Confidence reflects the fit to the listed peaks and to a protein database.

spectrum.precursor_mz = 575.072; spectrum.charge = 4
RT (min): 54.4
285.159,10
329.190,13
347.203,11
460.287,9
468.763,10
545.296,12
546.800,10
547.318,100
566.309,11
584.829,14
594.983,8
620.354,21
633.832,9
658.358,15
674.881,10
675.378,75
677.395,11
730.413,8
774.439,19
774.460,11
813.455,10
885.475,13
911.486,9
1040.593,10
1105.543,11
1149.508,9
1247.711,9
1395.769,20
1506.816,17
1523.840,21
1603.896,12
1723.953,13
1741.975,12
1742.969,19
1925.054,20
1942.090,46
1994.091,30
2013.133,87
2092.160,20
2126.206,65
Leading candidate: GNLASIHSLKFNLQVQSLATR
Match confidence: near certain, 99%
Chemical formula: C101H169N31O30; Matched intensity: 71%; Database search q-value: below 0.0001; Protein: PRG3 protein (PRG3, A4IFV9); Position in protein: 127-147; Protein's organism: Bos taurus; Residues whose order the peaks leave open: G1-N2, S5-I6, H7-F11, N12-L13, A19-R21
What each peak is:
547.318: y5
2013.133: y18
675.378: y6
2126.206: y19
1942.090: y17
1523.840: b14
1925.054: y17-NH3
1395.769: b13
774.439: y7
1742.969: y15 iso1
1506.816: b14-NH3
658.358: y6-NH3
584.829: b11^2
329.190: y3-H2O
885.475: y8-NH3
1723.953: y15-H2O
1741.975: y15
347.203: y3
285.159: b3
460.287: y4

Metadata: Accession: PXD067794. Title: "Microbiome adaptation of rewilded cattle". Taxon: Bos taurus. Recorded for this sample: material: feces; setting: rewilded free-ranging herd, forest and coastal foraging; extract: microbial cell protein, in-gel tryptic digest. Proteins were digested with trypsin. Instrument used: timsTOF Pro.